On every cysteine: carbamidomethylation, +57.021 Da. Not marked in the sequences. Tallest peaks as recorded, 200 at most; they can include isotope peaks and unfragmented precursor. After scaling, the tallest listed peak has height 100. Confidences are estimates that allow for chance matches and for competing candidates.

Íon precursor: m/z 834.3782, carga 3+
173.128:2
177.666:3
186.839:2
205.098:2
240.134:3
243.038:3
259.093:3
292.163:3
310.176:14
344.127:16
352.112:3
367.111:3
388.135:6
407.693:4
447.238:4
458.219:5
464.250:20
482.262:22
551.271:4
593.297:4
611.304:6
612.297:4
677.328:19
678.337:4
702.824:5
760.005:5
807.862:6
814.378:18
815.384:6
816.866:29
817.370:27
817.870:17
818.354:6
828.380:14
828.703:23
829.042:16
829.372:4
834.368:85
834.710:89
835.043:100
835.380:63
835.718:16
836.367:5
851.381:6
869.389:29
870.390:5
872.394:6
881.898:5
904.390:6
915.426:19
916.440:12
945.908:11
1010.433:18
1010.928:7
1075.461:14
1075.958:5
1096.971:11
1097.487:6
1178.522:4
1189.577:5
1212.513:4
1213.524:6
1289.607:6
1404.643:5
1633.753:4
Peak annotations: y2 at 310.176, y3 at 447.238, y5 at 677.328, y6 at 814.378, y6²⁺ at 407.693, y7 at 915.426, y7²⁺ at 458.219, y9²⁺ at 551.271, y11 at 1289.607, y12 at 1404.643, y12²⁺ at 702.824, y14²⁺ at 816.866, y16²⁺ at 945.908, y17²⁺ at 1010.433, b4 at 482.262, b5 at 611.304, b7 at 869.389, b9 at 1097.487, b10 at 1212.513, y2-H2O at 292.163, y14-H2O²⁺ at 807.862, y15-H2O²⁺ at 872.394, b4-H2O at 464.250, b5-H2O at 593.297, b7-H2O at 851.381, b16-NH3²⁺ at 904.390, parent-H2O³⁺ at 828.380, parent-NH3³⁺ at 828.703, int EE at 259.093, int PMD at 344.127, int EEE at 388.135, y5 isotope at 678.337, y6 isotope at 815.384, y14²⁺ isotope at 817.370, y14²⁺ 2nd isotope at 817.870, parent-NH3³⁺ isotope at 829.042, parent-NH3³⁺ 2nd isotope at 829.372, b7 isotope at 870.390, y17²⁺ isotope at 1010.928, b10 isotope at 1213.524
Proposed peptides:
* (pyro)-QLKEEEEPMDTSSVTHTEHYK (confident)
Mods: cyclisation to pyroglutamate on the N-terminus
Chemical formula: C106H161N27O41S
Mass error: +2.5 ppm
Intensity explained: 49%
Cleavages seen: 11 of 20
Source protein: Heterogeneous nuclear ribonucleoprotein R (HNRNPR, O43390)
Location: 11-31
Protein's organism: Homo sapiens
Measured neutral mass: 2500.113 Da
Stretches of unproven order: Q1-E4, P8-M9, T11-S12, S13-V14, T17-E18, Y20-K21

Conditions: Organism of origin: Homo sapiens. Sample conditions: material: peripheral blood mononuclear cell nuclear extract; treatment: none (nuclear proteome); extract: nuclear extract, FASP digest; method: label-free, SAX fractionation; fraction: SAX pH 4. The technique used to fragment the peptides was HCD.